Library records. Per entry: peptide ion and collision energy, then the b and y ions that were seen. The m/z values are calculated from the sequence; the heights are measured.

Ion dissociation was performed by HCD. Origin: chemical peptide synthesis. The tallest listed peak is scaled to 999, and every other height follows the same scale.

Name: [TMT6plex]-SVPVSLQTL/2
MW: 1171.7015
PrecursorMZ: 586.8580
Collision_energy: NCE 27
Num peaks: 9
132.102 80 y_1+
233.150 789 y_2+
361.208 150 y_3+
416.271 360 b_2+
561.324 90 y_5+
612.392 649 b_4+
699.424 969 b_5+
812.508 999 b_6+
940.567 879 b_7+

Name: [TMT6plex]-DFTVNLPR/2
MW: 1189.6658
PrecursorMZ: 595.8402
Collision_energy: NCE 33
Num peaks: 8
175.119 500 y_1+
272.172 749 y_2+
345.197 999 b_1+
593.313 500 b_3+
692.382 500 b_4+
806.425 999 b_5+
846.483 500 y_7+
919.509 500 b_6+

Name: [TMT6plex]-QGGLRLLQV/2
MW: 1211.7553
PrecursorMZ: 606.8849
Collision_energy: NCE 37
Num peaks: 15
246.145 291 y_2+
358.229 708 b_1+
359.229 152 y_3+
371.232 873 b_5++
415.250 164 b_2+
427.774 228 b_6++
428.274 114 y_8++
472.272 480 b_3+
484.316 417 b_7++
548.345 999 b_8++
585.356 329 b_4+
628.414 51 y_5+
798.520 101 y_7+
855.541 645 y_8+
967.625 101 b_7+

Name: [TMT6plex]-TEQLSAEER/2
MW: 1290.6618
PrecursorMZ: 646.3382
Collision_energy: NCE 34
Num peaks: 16
175.119 999 y_1+
304.162 569 y_2+
331.218 210 b_1+
433.204 40 y_3+
460.260 280 b_2+
504.241 50 y_4+
588.319 280 b_3+
591.273 130 y_5+
701.403 290 b_4+
704.357 100 y_6+
788.435 240 b_5+
832.416 200 y_7+
859.472 210 b_6+
961.458 150 y_8+
988.515 430 b_7+
1117.557 380 b_8+

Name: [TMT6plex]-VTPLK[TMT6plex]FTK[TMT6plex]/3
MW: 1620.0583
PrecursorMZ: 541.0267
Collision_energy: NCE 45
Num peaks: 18
329.239 999 b_1+
376.276 470 y_1+
430.286 639 b_2+
477.323 480 y_2+
491.328 110 y_4++
499.344 170 b_5++
527.339 20 b_3+
547.871 50 y_5++
572.878 40 b_6++
596.397 410 y_6++
623.402 50 b_7++
624.392 549 y_3+
640.423 130 b_4+
646.921 170 y_7++
981.650 50 y_4+
1094.734 40 y_5+
1191.786 50 y_6+
1292.834 20 y_7+

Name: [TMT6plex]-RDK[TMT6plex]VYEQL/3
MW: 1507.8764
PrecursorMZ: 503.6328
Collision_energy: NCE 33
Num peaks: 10
132.102 614 y_1+
193.639 154 b_1++
251.153 538 b_2++
260.160 154 y_2+
429.782 154 b_3++
479.316 307 b_4++
501.298 154 b_2+
560.848 231 b_5++
625.369 999 b_6++
689.398 614 b_7++

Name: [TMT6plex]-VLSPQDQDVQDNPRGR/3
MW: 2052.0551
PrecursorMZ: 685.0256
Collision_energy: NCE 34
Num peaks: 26
175.119 30 y_1+
232.140 60 y_2+
243.151 90 y_4++
300.172 999 y_5++
329.239 120 b_1+
357.686 30 y_6++
421.715 30 y_7++
442.323 100 b_2+
471.249 460 y_8++
485.294 20 y_4+
528.763 20 y_9++
529.355 200 b_3+
592.792 270 y_10++
599.337 50 y_5+
650.305 10 y_11++
714.364 10 y_6+
754.466 40 b_5+
762.861 40 y_13++
806.377 30 y_14++
862.919 60 y_15++
869.493 90 b_6+
911.468 10 b_14++
939.979 20 b_15++
941.491 10 y_8+
1112.578 50 b_8+
1454.732 10 b_11+

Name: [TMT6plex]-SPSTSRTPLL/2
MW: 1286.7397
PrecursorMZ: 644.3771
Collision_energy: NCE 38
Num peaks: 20
132.102 20 y_1+
245.186 80 y_2+
317.202 999 b_1+
342.239 280 y_3+
423.238 500 b_6++
437.753 40 y_8++
443.286 40 y_4+
473.761 200 b_7++
486.280 30 y_9++
501.287 80 b_3+
522.288 30 b_8++
578.830 230 b_9++
599.388 20 y_5+
602.335 150 b_4+
686.420 40 y_6+
689.367 80 b_5+
787.467 30 y_7+
845.468 10 b_6+
874.499 50 y_8+
971.552 460 y_9+

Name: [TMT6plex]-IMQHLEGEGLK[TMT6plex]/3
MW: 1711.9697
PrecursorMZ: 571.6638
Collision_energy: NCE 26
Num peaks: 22
343.254 10 b_1+
370.210 999 b_4++
376.276 270 y_1+
426.752 619 b_5++
431.248 20 y_6++
474.295 20 b_2+
487.790 80 y_7++
489.360 110 y_2+
491.273 939 b_6++
519.784 250 b_7++
546.381 480 y_3+
556.319 70 y_8++
584.305 569 b_8++
602.353 320 b_3+
612.816 270 b_9++
669.358 130 b_10++
675.424 130 y_4+
732.445 639 y_5+
739.412 290 b_4+
852.496 30 b_5+
861.488 609 y_6+
974.572 110 y_7+